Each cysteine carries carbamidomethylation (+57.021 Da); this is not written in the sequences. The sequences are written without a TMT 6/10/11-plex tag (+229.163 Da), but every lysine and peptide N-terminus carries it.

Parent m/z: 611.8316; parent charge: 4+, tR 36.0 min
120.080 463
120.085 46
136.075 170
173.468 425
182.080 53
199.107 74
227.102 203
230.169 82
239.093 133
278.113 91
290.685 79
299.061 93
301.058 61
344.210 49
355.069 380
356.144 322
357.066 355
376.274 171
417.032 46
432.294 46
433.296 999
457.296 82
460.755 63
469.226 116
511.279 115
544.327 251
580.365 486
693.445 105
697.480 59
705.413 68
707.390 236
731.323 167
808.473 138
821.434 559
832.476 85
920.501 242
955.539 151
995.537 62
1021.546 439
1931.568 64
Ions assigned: y1 +K 376.274, y2 +G 433.296, y3 +F 580.365, y3^2 290.685, y4 +L 693.445, y5 +D 808.473, y6 +F 955.539, b1 +N 344.210, b2 +L 457.296, b3 +S 544.327, b4 +Y 707.390, b5 +N 821.434, b6 +V 920.501, b7 +T 1021.546, int TP 199.107, int PE 227.102, int YN 278.113, int PEE 356.144, int PEEL 469.226, int PEELFD 731.323, immonium F 120.080, immonium Y 136.075, cleaved tag 230.169
Candidate peptides:
1. NLSYNVTPEELFDLFGK - 0.99
PTMs: only the fixed ones
Elemental formula: C108[13C]8H176N22[15N]2O33
Matched intensity: 72%
Bonds covered: 13 of 16
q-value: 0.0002
Species: Chaetomium thermophilum
Precursor neutral mass: 2443.297 Da

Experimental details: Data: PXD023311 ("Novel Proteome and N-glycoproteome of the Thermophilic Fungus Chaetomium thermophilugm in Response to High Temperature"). The analysed material came from Thermochaetoides thermophila. The sample: strain: CGMCC 3.17990; material: mycelium; medium: CCM medium; time: 3 days growth; temperature: 30, 50 and 55 °C mixed in one TMT set; fraction: 10. The sample was digested using trypsin. The instrument was Q Exactive Plus, and the fragmentation method was HCD.